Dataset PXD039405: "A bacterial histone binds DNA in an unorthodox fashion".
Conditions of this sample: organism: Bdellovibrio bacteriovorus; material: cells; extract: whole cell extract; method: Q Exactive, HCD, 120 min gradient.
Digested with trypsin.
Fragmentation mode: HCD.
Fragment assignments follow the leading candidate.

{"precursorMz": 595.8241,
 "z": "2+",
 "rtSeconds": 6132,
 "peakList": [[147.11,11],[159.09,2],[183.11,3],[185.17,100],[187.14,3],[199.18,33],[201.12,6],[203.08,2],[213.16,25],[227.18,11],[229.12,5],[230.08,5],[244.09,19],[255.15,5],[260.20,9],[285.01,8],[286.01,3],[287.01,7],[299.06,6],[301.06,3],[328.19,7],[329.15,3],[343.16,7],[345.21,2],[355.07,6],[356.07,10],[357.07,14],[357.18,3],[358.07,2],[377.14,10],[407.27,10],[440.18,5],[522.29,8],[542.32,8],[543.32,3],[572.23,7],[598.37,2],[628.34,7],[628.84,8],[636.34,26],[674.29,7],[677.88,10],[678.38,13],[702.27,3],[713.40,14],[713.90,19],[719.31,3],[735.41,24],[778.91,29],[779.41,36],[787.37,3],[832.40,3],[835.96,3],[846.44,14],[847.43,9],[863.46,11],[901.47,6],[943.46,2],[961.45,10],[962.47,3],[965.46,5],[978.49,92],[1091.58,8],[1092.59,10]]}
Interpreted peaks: [(147.11, "y1"), (260.20, "y2"), (407.27, "y3"), (522.29, "y4"), (636.34, "y5"), (735.41, "y6"), (863.46, "y7"), (978.49, "y8"), (1091.58, "y9"), (213.16, "b2"), (328.19, "b3"), (846.44, "y7-NH3"), (185.17, "a2"), (201.12, "int(ID-CO)"), (229.12, "int(ID)"), (230.08, "int(ND)"), (244.09, "int(DQ)"), (329.15, "int(VND)"), (343.16, "int(DQV)"), (357.18, "int(IDQ)"), (377.14, "int(NDF)"), (1092.59, "y9 13C")]
Top candidate: VIDQVNDFLK
Conf.: 0.99
Theoretical neutral mass: 1189.6343 Da | Explained intensity: 55% | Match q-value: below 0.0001